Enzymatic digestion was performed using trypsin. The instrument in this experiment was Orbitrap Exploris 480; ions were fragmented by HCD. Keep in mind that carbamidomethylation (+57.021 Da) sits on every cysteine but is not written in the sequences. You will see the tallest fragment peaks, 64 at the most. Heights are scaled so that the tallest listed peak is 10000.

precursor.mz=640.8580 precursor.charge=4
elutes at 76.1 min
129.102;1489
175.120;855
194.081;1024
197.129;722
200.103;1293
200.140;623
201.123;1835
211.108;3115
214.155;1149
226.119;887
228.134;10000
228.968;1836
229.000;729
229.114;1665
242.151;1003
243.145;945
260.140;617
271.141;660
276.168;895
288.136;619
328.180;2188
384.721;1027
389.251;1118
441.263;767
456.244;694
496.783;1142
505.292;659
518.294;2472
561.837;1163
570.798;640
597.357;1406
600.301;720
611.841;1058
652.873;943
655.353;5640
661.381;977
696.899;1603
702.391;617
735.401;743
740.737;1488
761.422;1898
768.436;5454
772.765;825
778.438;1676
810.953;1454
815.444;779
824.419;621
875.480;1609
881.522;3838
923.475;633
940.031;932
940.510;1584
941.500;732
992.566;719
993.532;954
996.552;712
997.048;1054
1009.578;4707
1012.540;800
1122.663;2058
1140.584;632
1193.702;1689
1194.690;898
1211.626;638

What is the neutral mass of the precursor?
2559.403 Da, obtained as 4 × (m/z − 1.00728).

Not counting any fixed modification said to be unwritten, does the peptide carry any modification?
No, nothing to report.

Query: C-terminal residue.
That is arginine (R).

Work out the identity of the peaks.
y1 at 175.12, y2 at 276.17, y3 at 389.25, y4 at 518.29, y5 at 655.35, y5++ at 328.18, y6 at 768.44, y6++ at 384.72, y7 at 881.52, y7++ at 441.26, y8 at 1009.58, y8++ at 505.29, y9 at 1122.66, y9++ at 561.84, y10 at 1193.70, y10++ at 597.36, y11++ at 661.38, y12++ at 696.90, y13++ at 761.42, y14++ at 810.95, y15++ at 875.48, y17++ at 996.55, y18+++ at 702.39, y19+++ at 740.74, y20+++ at 778.44, b2 at 228.13, b4 at 456.24, b8 at 940.51, y8-NH3++ at 496.78, y11-NH3++ at 652.87, b2-NH3 at 211.11, b8-NH3 at 923.48, a2 at 200.14, internal AQ at 200.10, internal QI-CO at 214.16, internal QI at 242.15, internal NK at 243.15, internal AQA at 271.14, y17++ 13C at 997.05

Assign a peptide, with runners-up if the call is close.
{"VQIDINKEVEAQALQIIHELTR": 0.99}